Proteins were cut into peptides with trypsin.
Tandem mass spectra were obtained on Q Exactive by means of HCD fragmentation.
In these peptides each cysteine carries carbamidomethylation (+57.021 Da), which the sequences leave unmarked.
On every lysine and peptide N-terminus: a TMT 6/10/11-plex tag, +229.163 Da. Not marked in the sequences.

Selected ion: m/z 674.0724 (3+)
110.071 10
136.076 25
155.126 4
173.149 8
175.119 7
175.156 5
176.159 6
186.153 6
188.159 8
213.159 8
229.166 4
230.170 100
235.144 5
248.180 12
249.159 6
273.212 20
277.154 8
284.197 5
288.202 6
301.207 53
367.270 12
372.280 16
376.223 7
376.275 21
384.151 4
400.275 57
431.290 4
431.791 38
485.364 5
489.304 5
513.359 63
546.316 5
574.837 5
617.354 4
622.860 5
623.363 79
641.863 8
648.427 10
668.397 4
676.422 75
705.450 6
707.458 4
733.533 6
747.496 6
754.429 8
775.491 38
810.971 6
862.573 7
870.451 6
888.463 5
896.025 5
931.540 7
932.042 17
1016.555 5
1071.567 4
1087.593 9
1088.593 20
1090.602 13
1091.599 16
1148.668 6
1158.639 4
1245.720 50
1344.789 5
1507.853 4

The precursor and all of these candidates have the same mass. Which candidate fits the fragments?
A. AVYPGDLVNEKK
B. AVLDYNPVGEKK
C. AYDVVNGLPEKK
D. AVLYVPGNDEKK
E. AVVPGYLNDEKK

Answer: D
The b and y ion matches total 9 for A, 12 for B, 7 for C, 20 for D and 11 for E.

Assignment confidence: confident, 99%
What each peak is:
ion	m/z
y1 +K	376.275
y2 +K	733.533
y2++	367.270
y3 +E	862.573
y3++	431.791
y4++ +D	489.304
y6 +GN	1148.668
y6++	574.837
y7 +P	1245.720
y7++	623.363
y8 +V	1344.789
y9 +Y	1507.853
y9++	754.429
y10++ +L	810.971
b1 +A	301.207
b2 +V	400.275
b3 +L	513.359
b4 +Y	676.422
b5 +V	775.491
b9	1158.639
a1	273.212
a2	372.280
a3	485.364
a4	648.427
a5	747.496
precursor-NH3+++	668.397
VL internal	213.159
LY-CO internal	249.159
LY internal	277.154
VLY internal	376.223
PGND internal	384.151
PGNDEK internal	870.451
Y immonium	136.076
cleaved tag	230.170